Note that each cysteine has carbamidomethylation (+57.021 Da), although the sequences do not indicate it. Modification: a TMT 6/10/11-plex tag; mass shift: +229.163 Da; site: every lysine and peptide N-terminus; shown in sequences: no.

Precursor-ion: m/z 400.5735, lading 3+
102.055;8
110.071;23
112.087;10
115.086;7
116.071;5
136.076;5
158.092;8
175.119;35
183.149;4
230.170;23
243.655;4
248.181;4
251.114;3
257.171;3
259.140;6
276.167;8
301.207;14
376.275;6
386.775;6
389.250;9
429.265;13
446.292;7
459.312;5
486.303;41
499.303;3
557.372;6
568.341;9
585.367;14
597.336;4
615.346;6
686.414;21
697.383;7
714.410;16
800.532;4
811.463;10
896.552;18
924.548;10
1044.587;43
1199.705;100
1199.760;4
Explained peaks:
- 1199.705: p
- 486.303: y4
- 175.119: y1
- 230.170: tag ion
- 686.414: a4
- 896.552: a6
- 714.410: b4
- 585.367: b3
- 301.207: b1
- 429.265: b2
- 112.087: Imm-R-NH3
- 924.548: b6
- 811.463: b5
- 389.250: y3
- 568.341: b3-NH3
- 102.055: Imm-E
- 276.167: y2
- 158.092: y1-NH3
- 697.383: b4-NH3
- 259.140: y2-NH3
- 557.372: a3
- 615.346: y5
- 243.655: y4²⁺
- 597.336: y5-H2O
Proposed sequence: AQREPLTR, 99%
PTMs: only the fixed ones
Chemical formula: C48[13C]4H91N16[15N]O15
Precursor mass error: +0.1 ppm
Share of listed intensity explained: 75%
Source protein: Ubiquitin carboxyl-terminal hydrolase 8 (USP8, P40818)
Species: Homo sapiens
Observed mass: 1198.699 Da

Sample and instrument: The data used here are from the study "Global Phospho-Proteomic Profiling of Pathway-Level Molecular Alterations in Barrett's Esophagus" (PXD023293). Organism of origin: Homo sapiens. Conditions of this sample: material: esophageal biopsy; multiplexed: Barrett's esophagus, paired adjacent normal and non-Barrett's control biopsies. Proteins were cut into peptides with trypsin. Spectra were acquired on Q Exactive HF-X. The peak lists were processed by MaxQuant, which moves fragments of known charge to their 1+ m/z.